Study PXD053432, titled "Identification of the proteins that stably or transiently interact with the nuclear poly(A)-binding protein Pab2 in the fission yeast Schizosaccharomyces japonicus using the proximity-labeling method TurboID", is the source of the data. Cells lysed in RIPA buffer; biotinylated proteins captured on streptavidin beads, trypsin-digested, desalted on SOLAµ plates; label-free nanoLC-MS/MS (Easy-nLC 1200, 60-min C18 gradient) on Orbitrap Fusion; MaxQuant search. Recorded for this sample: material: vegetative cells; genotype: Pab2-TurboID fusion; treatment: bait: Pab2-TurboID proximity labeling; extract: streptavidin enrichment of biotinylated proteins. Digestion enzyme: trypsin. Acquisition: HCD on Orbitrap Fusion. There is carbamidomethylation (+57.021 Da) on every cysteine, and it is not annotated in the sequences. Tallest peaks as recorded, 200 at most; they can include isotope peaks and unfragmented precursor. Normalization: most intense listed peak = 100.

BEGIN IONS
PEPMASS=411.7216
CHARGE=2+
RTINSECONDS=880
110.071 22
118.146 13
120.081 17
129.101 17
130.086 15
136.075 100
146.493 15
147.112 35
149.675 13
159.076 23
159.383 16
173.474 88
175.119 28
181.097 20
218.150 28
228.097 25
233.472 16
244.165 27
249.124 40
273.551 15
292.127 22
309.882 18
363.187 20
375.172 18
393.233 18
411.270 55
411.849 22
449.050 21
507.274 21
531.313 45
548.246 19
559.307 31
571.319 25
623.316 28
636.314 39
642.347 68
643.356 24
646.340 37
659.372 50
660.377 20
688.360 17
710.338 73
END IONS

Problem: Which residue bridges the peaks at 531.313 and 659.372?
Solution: The difference is 128.059, which corresponds to glutamine (Q), residue mass 128.059.

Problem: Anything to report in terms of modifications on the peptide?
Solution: No, there is none to report.

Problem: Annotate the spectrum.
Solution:
147.112,y1
218.150,y2
531.313,y5
659.372,y6
292.127,b2
129.101,y1-H2O
130.086,y1-NH3
642.347,y6-NH3
136.075,immonium Y
643.356,y6-NH3 M+1
660.377,y6 M+1

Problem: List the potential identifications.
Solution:
  YQDVVAK | 90%

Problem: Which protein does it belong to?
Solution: 60S ribosomal protein L13/L16 (rpl16a, B6K631), residues 150 to 156; the same sequence is also encoded elsewhere (other genes: 1).

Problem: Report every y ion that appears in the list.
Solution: y1, y2, y5 and y6.

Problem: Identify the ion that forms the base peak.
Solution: The signal at m/z 136.075 corresponds to immonium Y, namely the immonium ion of tyrosine.